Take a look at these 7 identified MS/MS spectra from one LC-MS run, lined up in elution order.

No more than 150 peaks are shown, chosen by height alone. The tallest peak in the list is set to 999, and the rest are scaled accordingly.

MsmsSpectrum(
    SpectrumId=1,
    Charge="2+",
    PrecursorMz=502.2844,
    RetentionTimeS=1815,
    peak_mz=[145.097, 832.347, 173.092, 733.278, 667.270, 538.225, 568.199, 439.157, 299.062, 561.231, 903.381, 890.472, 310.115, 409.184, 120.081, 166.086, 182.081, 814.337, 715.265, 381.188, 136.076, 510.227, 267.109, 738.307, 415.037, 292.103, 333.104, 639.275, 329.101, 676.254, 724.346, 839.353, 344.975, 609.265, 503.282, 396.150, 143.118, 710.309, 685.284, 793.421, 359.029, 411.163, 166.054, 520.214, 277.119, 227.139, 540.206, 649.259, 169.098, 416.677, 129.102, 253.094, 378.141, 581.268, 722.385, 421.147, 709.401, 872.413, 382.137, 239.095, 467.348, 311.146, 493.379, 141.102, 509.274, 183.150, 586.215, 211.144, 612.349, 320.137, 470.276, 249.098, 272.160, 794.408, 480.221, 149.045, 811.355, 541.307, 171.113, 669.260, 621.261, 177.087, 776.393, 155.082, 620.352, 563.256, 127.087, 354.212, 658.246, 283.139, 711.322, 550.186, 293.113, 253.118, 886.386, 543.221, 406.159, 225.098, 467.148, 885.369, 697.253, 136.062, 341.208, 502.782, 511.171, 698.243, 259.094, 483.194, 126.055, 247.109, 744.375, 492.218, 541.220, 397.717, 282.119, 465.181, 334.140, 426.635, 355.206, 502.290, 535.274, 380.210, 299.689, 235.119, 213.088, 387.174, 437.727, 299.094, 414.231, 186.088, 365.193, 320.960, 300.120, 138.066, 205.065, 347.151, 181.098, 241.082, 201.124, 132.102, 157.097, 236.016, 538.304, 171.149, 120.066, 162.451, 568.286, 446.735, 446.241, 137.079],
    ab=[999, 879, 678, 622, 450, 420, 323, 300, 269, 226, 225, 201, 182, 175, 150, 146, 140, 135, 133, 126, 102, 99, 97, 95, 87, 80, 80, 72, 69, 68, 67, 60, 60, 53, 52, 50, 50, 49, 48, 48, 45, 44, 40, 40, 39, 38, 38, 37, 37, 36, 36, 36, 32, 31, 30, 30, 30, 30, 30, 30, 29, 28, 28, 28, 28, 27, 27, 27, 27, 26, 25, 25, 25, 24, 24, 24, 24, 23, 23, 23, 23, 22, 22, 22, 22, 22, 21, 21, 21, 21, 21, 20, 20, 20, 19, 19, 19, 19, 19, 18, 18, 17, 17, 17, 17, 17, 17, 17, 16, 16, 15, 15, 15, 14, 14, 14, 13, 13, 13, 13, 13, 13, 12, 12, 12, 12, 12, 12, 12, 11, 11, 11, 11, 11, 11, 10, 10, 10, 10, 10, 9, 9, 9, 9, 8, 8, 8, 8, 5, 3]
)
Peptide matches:
1) LPANVKQAY (confidence 0.90)
Assigned peaks:
ion	m/z
immonium Y	136.076
immonium Y M+1	137.079
y1	182.081
a2	183.150
b2	211.144
y2	253.118
y4	509.274
y6	722.385
y7-NH3	776.393
y7	793.421
y8	890.472
Likely interfering peptide: TAVGDHEEF, charge 2, m/z 502.72; its peaks: y1 166.086, b2 173.092, b3 272.160, y4 561.231, b6 581.268, y5 676.254, b7 710.309, y6 733.278, y7 832.347, b8 839.353, y8 903.381

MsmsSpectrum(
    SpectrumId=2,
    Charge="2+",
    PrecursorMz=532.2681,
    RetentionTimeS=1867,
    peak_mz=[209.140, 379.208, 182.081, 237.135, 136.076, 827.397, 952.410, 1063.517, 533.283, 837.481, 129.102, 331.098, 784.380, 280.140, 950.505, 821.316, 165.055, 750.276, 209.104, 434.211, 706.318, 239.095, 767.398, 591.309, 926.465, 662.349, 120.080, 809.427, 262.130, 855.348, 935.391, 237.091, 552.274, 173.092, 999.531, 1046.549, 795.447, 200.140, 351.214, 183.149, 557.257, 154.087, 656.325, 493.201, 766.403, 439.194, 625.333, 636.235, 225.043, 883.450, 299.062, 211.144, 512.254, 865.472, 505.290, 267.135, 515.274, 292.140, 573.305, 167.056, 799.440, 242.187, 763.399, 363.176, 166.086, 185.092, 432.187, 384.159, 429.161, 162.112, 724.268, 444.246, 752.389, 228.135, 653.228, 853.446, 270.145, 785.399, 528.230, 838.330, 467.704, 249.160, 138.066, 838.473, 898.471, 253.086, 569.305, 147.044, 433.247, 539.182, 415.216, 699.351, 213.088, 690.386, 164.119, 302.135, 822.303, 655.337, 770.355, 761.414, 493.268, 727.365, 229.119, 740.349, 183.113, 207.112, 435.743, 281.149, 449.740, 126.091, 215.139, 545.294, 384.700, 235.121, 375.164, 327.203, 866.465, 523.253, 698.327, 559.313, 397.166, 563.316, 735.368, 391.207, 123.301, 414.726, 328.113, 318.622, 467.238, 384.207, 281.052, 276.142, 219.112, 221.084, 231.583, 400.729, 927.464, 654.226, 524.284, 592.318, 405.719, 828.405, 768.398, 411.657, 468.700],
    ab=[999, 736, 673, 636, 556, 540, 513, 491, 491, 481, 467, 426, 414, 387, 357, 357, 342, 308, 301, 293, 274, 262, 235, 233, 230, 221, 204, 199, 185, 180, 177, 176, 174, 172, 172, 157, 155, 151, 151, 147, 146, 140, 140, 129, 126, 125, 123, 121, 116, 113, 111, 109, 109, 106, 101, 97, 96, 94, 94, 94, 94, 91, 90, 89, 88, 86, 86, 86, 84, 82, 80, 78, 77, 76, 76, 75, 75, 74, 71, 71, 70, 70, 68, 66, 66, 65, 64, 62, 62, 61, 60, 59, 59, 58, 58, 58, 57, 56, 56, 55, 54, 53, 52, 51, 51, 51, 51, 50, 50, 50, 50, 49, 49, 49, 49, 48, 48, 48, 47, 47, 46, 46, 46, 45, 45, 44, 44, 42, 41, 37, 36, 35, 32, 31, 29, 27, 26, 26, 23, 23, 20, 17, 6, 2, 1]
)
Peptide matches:
1) HVSDLKFAM[+15.9949] (confidence 0.99)
Assigned peaks:
ion	m/z
immonium F	120.080
y2-CH4SO	173.092
a2	209.140
y2	237.091
b2	237.135
int. VSD	302.135
y3	384.159
int. VSDL	415.216
b4	439.194
int. SDLK	444.246
b8++	449.740
y4	512.254
a5	524.284
b5	552.274
y5	625.333
y7-CH4SO	763.399
b7-H2O	809.427
y7	827.397
y7 M+1	828.405
b8	898.471
y8	926.465
y8 M+1	927.464

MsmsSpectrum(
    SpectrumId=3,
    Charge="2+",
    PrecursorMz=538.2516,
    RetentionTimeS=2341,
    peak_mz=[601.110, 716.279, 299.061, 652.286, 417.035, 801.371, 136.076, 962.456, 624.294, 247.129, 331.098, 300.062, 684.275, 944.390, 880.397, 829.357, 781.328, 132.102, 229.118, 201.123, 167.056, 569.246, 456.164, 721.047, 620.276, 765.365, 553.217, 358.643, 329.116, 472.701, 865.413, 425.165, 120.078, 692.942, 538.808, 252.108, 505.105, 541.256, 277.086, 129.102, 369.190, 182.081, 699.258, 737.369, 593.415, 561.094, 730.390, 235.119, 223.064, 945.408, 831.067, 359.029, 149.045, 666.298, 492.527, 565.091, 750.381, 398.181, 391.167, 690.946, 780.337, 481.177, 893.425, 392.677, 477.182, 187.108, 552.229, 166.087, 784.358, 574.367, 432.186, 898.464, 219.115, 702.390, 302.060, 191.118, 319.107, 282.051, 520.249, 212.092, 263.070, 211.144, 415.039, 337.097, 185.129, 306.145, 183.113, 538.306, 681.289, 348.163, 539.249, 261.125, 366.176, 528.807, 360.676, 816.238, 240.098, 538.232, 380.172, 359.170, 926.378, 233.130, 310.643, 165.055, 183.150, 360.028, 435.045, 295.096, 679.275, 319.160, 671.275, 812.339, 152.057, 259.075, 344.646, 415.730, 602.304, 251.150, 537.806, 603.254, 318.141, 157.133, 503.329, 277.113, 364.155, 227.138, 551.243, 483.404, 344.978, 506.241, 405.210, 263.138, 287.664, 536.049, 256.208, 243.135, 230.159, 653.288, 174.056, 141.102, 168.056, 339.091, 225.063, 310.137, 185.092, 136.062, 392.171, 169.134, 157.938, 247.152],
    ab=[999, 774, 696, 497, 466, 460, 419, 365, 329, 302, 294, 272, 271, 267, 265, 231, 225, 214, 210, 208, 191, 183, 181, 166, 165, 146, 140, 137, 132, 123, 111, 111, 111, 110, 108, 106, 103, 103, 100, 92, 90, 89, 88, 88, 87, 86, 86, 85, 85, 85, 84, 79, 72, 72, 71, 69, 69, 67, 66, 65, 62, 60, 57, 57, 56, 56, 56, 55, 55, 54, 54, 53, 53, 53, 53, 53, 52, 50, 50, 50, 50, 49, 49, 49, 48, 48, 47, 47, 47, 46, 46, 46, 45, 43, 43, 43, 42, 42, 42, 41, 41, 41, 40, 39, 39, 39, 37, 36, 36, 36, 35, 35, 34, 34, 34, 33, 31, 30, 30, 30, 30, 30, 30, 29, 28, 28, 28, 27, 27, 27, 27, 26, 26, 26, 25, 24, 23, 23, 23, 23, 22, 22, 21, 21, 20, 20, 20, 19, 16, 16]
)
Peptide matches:
1) YPHNGM[+15.9949]IDL (confidence 0.99)
Assigned peaks:
ion	m/z
y1	132.102
immonium Y	136.076
y2-H2O	229.118
a2	233.130
y2	247.129
b2	261.125
int. NGM[+15.9949]	319.107
b6++	358.643
b3-H2O	380.172
b3	398.181
int. HNGM[+15.9949]	456.164
b8++	472.701
b5-H2O	551.243
b5-NH3	552.229
int. PHNGM[+15.9949]	553.217
b5	569.246
b6-CH4SO	652.286
b6-CH4SO M+1	653.288
int. PHNGM[+15.9949]I	666.298
b6-NH3	699.258
b6	716.279
b7-CH4SO	765.365
a7	801.371
b7-NH3	812.339
b7	829.357
b8-CH4SO	880.397
b8-H2O	926.378
b8	944.390

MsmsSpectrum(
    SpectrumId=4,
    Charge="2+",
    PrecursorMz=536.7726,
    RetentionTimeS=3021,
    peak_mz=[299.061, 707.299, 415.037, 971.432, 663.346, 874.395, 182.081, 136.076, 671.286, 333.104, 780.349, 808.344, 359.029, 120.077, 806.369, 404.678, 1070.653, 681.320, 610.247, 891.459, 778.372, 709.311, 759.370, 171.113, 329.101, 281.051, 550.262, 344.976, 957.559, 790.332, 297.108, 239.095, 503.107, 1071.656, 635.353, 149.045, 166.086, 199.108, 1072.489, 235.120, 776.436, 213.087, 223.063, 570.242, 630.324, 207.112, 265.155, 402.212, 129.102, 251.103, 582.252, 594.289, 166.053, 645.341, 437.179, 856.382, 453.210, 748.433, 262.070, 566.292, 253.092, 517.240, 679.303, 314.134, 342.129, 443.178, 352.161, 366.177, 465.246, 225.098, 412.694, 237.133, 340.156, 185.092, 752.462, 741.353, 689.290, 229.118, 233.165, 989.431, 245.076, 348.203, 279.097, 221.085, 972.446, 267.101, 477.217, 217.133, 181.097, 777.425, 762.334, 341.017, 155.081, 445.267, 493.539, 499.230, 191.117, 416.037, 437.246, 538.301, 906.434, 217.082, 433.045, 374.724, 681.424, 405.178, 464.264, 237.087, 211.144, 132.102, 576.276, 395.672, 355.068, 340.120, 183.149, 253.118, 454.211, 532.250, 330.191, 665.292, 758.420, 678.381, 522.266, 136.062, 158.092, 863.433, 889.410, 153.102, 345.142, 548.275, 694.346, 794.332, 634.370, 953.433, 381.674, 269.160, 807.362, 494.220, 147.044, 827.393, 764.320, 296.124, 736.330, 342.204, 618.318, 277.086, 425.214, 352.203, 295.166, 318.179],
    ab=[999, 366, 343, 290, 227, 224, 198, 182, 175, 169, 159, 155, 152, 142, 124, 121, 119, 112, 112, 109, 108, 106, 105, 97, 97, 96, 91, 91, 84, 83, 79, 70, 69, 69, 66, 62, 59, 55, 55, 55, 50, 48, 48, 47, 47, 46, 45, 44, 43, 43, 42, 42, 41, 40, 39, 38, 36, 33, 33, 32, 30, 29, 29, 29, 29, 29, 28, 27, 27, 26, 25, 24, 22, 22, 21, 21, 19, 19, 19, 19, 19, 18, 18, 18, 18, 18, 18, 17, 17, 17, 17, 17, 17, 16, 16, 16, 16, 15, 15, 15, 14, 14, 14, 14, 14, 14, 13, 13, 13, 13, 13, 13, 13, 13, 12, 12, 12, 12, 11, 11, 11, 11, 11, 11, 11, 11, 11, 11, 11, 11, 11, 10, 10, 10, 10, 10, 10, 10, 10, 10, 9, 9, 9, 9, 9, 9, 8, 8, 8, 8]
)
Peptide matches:
1) IPHSDLLDY (confidence 0.90)
Assigned peaks:
ion	m/z
immonium Y	136.076
y1	182.081
a2	183.149
b2	211.144
y2-H2O	279.097
y2	297.108
b3-H2O	330.191
b3	348.203
a5	522.266
b5-H2O	532.250
b5	550.262
a6	635.353
b6-H2O	645.341
b6	663.346
a7	748.433
b7-H2O	758.420
b7	776.436
b8	891.459
Likely interfering peptide: TPDEIDHVF, charge 2, m/z 536.75; its peaks: y1 166.086, b2 199.108, y2 265.155, b3 314.134, y3 402.212, b4 443.178, y4 517.240, y5 630.324, b6 671.286, y6 759.370, b7 808.344, y7 874.395

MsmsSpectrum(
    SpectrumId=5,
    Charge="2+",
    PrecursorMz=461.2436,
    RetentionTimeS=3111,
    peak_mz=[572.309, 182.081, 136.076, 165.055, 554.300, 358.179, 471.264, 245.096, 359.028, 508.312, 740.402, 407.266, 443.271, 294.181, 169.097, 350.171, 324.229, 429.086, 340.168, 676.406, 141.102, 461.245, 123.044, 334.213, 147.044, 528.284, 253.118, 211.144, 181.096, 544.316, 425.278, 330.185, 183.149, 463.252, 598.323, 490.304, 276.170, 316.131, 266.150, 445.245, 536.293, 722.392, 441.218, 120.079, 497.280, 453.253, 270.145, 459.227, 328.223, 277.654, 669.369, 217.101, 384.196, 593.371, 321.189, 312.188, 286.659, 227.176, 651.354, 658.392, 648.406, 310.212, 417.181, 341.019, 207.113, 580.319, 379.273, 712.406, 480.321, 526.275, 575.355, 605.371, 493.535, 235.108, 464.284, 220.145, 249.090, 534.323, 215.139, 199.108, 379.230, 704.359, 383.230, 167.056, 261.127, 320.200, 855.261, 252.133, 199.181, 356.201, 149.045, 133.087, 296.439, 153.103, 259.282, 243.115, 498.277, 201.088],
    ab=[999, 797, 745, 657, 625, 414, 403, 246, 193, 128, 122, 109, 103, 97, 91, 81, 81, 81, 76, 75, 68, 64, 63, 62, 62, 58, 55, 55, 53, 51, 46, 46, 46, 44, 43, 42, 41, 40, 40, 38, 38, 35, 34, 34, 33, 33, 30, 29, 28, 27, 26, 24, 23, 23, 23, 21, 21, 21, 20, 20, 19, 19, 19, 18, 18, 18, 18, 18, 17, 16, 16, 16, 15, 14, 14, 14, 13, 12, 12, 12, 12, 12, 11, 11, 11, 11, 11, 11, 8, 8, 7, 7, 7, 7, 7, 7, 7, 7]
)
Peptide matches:
1) M[+15.9949]PIITPAY (confidence 0.99)
Assigned peaks:
ion	m/z
immonium Y	136.076
int. PA-CO	141.102
int. PA	169.097
b2-CH4SO	181.096
y1	182.081
int. PI-CO	183.149
int. TP	199.108
int. II-CO	199.181
int. PI	211.144
int. IT	215.139
a2	217.101
int. II	227.176
y2-H2O	235.108
b2	245.096
int. TPA-H2O	252.133
y2	253.118
int. TPA	270.145
b3-CH4SO	294.181
int. IIT-H2O	310.212
int. PII	324.229
int. IIT	328.223
a3	330.185
b3-H2O	340.168
y3	350.171
b3	358.179
int. ITPA	383.230
b4-CH4SO	407.266
int. PIIT	425.278
a4	443.271
b4-H2O	453.253
b4	471.264
b5-CH4SO	508.312
a5	544.316
b5-H2O	554.300
b5	572.309
b6-H2O	651.354
b6	669.369
b7-CH4SO	676.406
a7	712.406
b7-H2O	722.392
b7	740.402

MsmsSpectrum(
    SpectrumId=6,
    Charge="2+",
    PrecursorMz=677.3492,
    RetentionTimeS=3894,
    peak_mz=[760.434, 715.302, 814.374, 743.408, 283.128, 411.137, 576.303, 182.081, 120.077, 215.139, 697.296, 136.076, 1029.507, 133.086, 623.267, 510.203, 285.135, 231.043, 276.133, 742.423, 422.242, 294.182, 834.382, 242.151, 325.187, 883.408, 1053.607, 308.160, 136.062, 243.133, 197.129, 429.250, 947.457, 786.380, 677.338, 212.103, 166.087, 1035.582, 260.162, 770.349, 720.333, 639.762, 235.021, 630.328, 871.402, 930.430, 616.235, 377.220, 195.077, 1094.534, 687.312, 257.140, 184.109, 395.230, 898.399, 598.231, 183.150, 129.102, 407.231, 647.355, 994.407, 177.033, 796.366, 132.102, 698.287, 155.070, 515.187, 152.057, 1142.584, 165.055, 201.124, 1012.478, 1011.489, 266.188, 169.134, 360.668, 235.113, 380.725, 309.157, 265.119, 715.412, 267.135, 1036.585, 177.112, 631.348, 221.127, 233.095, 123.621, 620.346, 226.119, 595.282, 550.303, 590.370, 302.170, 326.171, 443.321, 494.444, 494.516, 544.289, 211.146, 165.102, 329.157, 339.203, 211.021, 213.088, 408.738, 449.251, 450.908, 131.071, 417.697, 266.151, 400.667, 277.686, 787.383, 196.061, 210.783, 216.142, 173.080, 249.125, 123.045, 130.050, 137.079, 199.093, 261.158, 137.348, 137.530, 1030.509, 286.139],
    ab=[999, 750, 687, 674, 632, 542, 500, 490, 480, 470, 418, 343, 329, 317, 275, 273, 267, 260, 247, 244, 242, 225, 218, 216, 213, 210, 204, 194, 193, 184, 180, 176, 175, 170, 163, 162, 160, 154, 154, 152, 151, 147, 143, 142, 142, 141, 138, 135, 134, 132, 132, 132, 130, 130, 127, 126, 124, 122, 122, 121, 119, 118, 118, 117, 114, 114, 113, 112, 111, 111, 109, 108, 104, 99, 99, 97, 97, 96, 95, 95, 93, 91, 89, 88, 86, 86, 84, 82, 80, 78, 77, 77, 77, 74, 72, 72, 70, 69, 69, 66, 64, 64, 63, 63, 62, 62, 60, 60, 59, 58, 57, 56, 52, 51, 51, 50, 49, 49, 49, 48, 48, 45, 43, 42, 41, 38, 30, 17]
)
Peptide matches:
1) NPLDEQHIFQL (confidence 0.90)
Assigned peaks:
ion	m/z
y1	132.102
a2	184.109
b2-NH3	195.077
b2	212.103
y2-H2O	242.151
y2-NH3	243.133
y2	260.162
b3-NH3	308.160
b3	325.187
y3	407.231
b7++	417.697
b7	834.382
b8-NH3	930.430
b8	947.457
y8-H2O	1011.489
y8-NH3	1012.478
y8	1029.507
y8 M+1	1030.509
b9	1094.534
y9	1142.584

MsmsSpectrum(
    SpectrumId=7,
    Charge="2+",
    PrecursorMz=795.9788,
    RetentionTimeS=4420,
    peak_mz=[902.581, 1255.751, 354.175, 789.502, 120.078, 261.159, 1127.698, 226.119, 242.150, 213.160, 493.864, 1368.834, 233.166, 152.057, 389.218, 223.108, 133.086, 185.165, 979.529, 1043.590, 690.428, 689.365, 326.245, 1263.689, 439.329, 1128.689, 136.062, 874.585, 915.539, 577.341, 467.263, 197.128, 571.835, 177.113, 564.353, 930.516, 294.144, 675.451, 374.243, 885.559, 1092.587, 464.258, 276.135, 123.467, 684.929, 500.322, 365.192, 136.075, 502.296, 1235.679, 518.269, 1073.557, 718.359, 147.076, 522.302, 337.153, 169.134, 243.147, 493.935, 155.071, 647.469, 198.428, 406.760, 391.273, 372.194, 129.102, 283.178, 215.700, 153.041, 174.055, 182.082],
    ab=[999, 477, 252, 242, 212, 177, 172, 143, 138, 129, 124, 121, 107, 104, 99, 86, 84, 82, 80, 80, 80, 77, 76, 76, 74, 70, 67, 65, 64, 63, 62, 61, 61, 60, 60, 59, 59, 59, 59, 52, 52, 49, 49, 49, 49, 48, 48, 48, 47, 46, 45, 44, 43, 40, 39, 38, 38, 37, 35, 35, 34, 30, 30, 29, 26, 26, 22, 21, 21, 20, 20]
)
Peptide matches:
1) VLLLVHNLPQQLFG (confidence 0.99)
Assigned peaks:
ion	m/z
immonium F	120.078
a2	185.165
b2	213.160
y2	223.108
int. PQ	226.119
int. LF-CO	233.166
int. QL	242.150
int. LF	261.159
b3	326.245
int. PQQ	354.175
int. HNL	365.192
int. QLF	389.218
b4	439.329
y4	464.258
int. LPQQ	467.263
b9++	500.322
b10++	564.353
b6	675.451
b12++	684.929
y6	689.365
b7	789.502
a8	874.585
b8-NH3	885.559
b8	902.581
b10	1127.698
b11	1255.751
b12	1368.834

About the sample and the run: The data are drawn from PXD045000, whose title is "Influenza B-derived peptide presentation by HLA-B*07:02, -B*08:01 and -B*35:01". The sample was taken from Homo sapiens. Conditions of this sample: strain: C1R.B*35:01; material: B-lymphoblastoid cells; genotype: transfected with HLA-B*35:01; treatment: uninfected; extract: HLA class I peptides immunopurified with W6/32 antibody; fraction: pool 1. No protease was used to prepare these peptides. Source instrument: Q Exactive.